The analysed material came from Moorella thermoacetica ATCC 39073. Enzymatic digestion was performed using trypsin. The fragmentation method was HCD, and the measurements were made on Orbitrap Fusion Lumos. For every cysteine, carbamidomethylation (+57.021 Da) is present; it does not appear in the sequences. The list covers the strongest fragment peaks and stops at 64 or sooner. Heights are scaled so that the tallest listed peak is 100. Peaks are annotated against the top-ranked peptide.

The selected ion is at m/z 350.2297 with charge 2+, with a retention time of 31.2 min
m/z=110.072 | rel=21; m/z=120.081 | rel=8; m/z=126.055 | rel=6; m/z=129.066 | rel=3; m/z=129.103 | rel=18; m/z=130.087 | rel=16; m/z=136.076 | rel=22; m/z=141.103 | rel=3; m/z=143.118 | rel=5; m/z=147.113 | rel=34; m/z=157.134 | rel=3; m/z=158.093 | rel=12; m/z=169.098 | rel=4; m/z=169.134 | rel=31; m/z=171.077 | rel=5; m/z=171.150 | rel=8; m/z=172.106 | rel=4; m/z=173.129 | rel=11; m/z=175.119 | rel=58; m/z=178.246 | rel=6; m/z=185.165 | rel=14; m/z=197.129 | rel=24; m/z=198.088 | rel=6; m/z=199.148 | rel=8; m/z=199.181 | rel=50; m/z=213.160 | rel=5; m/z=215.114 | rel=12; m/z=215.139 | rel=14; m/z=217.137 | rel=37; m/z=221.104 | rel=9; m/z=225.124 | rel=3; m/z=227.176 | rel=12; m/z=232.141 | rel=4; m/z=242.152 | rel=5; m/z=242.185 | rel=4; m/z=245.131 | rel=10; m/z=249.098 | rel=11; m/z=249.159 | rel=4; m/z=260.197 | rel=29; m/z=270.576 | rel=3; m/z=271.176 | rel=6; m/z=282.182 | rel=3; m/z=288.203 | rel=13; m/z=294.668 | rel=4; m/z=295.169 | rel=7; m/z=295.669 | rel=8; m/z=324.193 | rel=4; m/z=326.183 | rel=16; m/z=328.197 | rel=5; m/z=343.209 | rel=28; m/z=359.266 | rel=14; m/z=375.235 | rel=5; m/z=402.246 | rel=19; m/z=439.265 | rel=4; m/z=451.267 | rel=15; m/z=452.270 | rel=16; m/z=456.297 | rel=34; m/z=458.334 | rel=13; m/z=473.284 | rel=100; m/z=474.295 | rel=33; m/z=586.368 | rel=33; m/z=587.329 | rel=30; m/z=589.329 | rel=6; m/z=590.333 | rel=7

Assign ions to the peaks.
* 158.09 = y1-NH3
* 175.12 = y1
* 199.18 = a2
* 215.11 = y2-NH3
* 227.18 = b2
* 232.14 = y2
* 242.15 = internal LAG
* 328.20 = y3-NH3
* 402.25 = y4
* 473.28 = y5
* 586.37 = y6

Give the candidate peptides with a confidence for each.
* ILAGLGR (0.90)

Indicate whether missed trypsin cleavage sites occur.
Missed sites: 0.

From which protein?
UvrABC system protein C (uvrC, Q2RLU8), residues 596 to 602 (other genes whose proteins hold it: 4).

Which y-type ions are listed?
y1, y2, y4, y5 and y6.